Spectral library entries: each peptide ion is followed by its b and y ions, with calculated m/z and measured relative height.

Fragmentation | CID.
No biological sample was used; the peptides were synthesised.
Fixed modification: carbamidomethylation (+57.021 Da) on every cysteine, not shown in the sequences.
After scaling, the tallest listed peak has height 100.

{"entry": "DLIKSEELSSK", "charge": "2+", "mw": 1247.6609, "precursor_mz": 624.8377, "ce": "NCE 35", "masses": [229.118, 234.145, 321.177, 342.202, 434.261, 454.240, 470.297, 510.782, 557.329, 563.304, 567.324, 686.372, 692.346, 779.378, 815.415, 907.473, 928.499, 1015.531, 1020.557, 1102.563], "heights": [17, 4, 8, 8, 16, 24, 2, 42, 3, 10, 39, 3, 12, 100, 9, 67, 6, 5, 12, 2], "annotation": ["b2", "y2", "y3", "b3", "y4", "y8(2+)", "b4", "y9(2+)", "b5", "y5", "y10(2+)", "b6", "y6", "y7", "b7", "y8", "b8", "b9", "y9", "b10"]}

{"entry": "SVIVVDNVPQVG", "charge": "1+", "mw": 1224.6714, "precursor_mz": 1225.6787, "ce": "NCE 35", "masses": [400.219, 498.329, 727.398, 728.357, 826.467, 827.426, 923.520, 926.494, 1039.578, 1051.578, 1150.647], "heights": [3, 6, 11, 3, 100, 9, 2, 2, 3, 11, 72], "annotation": ["y4", "b5", "b7", "y7", "b8", "y8", "b9", "y9", "y10", "b10", "b11"]}

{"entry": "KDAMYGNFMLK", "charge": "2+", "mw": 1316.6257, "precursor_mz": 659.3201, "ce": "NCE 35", "masses": [244.129, 260.197, 315.166, 391.237, 436.720, 446.207, 464.205, 502.241, 529.725, 537.759, 538.306, 586.267, 595.273, 609.270, 652.349, 709.370, 780.334, 872.433, 927.403, 1003.474, 1058.443, 1074.511, 1171.527, 1189.538], "heights": [14, 11, 6, 8, 2, 10, 3, 4, 2, 1, 11, 2, 1, 19, 8, 66, 4, 87, 13, 33, 33, 59, 41, 100], "annotation": ["b2", "y2", "b3", "y3", "y7(2+)", "b4", "b8(2+)", "y8(2+)", "b9(2+)", "y9(2+)", "y4", "b10(2+)", "y10(2+)", "b5", "y5", "y6", "b7", "y7", "b8", "y8", "b9", "y9", "b10", "y10"]}